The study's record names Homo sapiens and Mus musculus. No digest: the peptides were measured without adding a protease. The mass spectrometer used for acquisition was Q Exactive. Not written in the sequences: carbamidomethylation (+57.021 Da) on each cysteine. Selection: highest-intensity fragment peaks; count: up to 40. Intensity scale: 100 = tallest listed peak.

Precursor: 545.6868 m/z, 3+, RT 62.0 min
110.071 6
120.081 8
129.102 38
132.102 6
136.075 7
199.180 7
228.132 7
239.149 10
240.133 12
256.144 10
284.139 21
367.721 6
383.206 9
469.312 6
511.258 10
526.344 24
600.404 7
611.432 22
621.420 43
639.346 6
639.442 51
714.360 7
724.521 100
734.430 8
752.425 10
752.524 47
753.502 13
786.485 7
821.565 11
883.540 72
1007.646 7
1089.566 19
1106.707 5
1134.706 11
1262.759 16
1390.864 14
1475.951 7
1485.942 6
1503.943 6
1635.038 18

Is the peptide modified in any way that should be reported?
Negative.

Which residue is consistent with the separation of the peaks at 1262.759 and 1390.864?
The separation is 128.105, consistent with lysine (K) at residue mass 128.095.

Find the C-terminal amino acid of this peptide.
L/I, that is, leucine or isoleucine.

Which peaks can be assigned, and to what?
132.102 is y1, 228.132 is int. VQ, 256.144 is int. PW-28, 284.139 is int. PW, 383.206 is int. PWV, 469.312 is int. VQKI, 526.344 is b5, 600.404 is y5, 621.420 is b6-18, 724.521 is a7, 752.524 is b7, 786.485 is y6, 883.540 is y7, 1134.706 is b10, 1262.759 is b11, 1390.864 is b12, 1475.951 is a13, 1485.942 is b13-18, 1503.943 is b13, 1635.038 is precursor

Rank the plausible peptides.
ARVAKLIPWVQKIL (99%)

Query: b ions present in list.
b5, b7, b10, b11, b12 and b13.